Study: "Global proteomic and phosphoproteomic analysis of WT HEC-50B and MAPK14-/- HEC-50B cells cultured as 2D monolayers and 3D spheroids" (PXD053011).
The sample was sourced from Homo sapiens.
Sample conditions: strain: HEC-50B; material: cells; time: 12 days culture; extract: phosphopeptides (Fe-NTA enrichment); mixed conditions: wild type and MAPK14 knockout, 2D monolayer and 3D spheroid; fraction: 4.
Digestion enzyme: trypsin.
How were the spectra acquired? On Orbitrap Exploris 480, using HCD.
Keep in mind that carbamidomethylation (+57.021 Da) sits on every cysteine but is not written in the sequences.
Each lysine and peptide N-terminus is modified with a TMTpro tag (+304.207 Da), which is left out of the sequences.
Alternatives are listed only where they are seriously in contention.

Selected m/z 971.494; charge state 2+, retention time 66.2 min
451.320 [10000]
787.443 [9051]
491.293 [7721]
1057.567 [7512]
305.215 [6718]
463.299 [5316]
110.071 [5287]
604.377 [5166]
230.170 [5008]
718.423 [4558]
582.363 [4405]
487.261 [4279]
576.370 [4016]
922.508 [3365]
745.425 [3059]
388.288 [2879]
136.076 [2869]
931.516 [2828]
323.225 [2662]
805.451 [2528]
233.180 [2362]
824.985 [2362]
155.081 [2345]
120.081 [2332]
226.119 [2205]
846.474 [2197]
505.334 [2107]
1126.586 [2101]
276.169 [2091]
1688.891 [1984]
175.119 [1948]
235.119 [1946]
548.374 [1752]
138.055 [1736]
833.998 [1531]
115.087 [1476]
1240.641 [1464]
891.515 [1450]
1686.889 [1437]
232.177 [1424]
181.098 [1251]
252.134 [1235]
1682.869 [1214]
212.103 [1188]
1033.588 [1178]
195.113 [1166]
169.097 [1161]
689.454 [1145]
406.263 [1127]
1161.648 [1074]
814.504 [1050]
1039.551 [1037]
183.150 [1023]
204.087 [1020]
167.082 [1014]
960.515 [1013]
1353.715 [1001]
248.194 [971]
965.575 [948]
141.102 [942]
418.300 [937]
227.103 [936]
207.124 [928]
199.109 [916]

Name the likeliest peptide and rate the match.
{"WLNS(ph)PNTYMK": "99%"}

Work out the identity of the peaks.
immonium Y at 136.076; internal-PN at 212.103; whole tag at 305.215; y1 at 451.320; a1 at 463.299; b1 at 491.293; y2 at 582.363; b2 at 604.377; b3 at 718.423; y3 at 745.425; b4-H3PO4 at 787.443; y4 at 846.474; prec-H3PO4(2+) at 922.508; y5 at 960.515; y6-H2O at 1039.551; y6 at 1057.567; y7-H3PO4 at 1126.586; y8-H3PO4 at 1240.641; y9-H3PO4 at 1353.715

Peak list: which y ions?
y1, y2, y3, y4, y5 and y6.